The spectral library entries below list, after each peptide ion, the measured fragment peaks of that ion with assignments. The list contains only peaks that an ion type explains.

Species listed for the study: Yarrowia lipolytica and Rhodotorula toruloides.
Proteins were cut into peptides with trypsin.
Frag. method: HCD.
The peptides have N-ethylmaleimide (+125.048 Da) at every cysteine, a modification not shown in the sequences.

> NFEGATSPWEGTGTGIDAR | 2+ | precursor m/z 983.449
#1 1259.599=1.000 <y12>
#2 1346.630=0.319 <y13>
#3 246.154=0.314 <y2>
#4 1447.680=0.302 <y14>
#5 847.426=0.233 <y9>
#6 1575.744=0.181 <y16>
#7 262.118=0.151 <b2>
#8 234.122=0.133 <a2>
#9 976.460=0.122 <y10>
#10 391.159=0.118 <b3>
#11 689.289=0.094 <b7-H2O>
#12 361.183=0.077 <y3>
#13 1518.723=0.066 <y15>
#14 630.298=0.065 <y12(2+)>
#15 448.180=0.064 <b4>
#16 519.219=0.060 <b5>
#17 852.888=0.054 <y17(2+)>
#18 1704.811=0.053 <y17>
#19 1162.545=0.049 <y11>
#20 474.198=0.049 <int WEGT>
#21 1241.593=0.048 <y12-H2O>
#22 531.298=0.044 <y5>
#23 602.256=0.042 <b6-H2O>
#24 175.117=0.036 <y1>
#25 632.344=0.034 <y6>
#26 501.204=0.032 <b5-H2O>
ID confidence: 99%